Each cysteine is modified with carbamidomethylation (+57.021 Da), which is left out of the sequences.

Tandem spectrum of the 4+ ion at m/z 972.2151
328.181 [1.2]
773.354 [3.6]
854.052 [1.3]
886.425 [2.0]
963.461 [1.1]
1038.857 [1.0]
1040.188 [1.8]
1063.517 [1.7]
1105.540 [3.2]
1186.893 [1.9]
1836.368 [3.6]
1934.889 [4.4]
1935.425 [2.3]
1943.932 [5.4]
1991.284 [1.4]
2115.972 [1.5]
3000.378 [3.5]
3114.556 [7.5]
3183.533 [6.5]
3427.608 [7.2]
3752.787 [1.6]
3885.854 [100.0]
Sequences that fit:
- VDIMDQAINTNIIVDHVSGSFEHNYAWDNTEPLK (0.60)
Peak labels:
328.181 [1.2] "b(3)"
773.354 [3.6] "b(7)"
854.052 [1.3] "?"
886.425 [2.0] "b(8)"
963.461 [1.1] "?"
1038.857 [1.0] "?"
1040.188 [1.8] "?"
1063.517 [1.7] "?"
1105.540 [3.2] "?"
1186.893 [1.9] "y(31)^3"
1836.368 [3.6] "y(32)^2"
1934.889 [4.4] "?"
1935.425 [2.3] "?"
1943.932 [5.4] "?"
1991.284 [1.4] "?"
2115.972 [1.5] "?"
3000.378 [3.5] "y(26)"
3114.556 [7.5] "?"
3183.533 [6.5] "?"
3427.608 [7.2] "y(30)"
3752.787 [1.6] "?"
3885.854 [100.0] "?"

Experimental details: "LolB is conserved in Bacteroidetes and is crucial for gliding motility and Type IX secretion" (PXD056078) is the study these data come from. The sample material stems from Flavobacterium johnsoniae. Enzyme: trypsin. The instrument used was timsTOF Pro.